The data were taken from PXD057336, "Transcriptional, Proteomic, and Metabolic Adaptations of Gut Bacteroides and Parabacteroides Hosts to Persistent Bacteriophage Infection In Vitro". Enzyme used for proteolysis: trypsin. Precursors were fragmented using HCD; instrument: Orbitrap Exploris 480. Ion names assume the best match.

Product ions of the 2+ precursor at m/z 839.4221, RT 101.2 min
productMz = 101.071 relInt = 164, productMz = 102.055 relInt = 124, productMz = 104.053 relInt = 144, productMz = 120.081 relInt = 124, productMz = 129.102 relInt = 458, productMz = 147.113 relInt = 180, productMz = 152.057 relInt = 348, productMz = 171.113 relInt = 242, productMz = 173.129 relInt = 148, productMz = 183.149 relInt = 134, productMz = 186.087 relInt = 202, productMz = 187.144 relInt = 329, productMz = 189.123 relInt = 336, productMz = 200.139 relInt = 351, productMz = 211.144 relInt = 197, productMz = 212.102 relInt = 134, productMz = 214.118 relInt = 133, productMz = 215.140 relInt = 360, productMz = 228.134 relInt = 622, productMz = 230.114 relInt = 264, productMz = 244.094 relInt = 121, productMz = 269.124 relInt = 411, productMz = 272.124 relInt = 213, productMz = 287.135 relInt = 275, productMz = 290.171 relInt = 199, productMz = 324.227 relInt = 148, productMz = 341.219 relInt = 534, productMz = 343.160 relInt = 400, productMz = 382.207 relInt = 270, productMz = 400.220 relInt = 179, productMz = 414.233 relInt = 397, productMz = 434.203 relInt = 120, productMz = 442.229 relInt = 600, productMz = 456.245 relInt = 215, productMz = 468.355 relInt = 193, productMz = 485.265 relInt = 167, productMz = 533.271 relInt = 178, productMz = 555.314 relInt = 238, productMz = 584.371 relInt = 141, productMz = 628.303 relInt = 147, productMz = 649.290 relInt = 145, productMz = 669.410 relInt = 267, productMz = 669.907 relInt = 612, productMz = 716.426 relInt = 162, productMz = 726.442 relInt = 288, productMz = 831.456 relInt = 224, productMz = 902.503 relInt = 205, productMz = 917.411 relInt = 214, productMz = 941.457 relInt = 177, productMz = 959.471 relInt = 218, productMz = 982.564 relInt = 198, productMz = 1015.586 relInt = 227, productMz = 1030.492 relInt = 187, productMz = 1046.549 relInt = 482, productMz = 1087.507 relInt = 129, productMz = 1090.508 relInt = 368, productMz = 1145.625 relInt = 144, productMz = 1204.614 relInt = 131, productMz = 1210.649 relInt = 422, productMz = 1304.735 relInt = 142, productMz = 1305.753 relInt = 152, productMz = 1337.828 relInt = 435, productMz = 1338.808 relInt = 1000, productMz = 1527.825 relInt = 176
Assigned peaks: 189.123 -> y2; 290.171 -> y3; 171.113 -> b2; 343.160 -> b4; 442.229 -> b5; 555.314 -> b6; 959.471 -> b10; 1090.508 -> b11; 400.220 -> y4-H2O; 941.457 -> b10-H2O; 414.233 -> a5; 101.071 -> imm(Q); 102.055 -> imm(E); 104.053 -> imm(M)
Candidate: VADGVISTSEMIGQTLG (0.99)
Molecular formula: C70H120N18O27S | Calculated monoisotopic mass: 1676.8291 Da | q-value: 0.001 | Specificity: one end was not made by the enzyme | Order not shown by the fragments: V1-A2, D3-G4, S7-E10, I12-Q14, L16-G17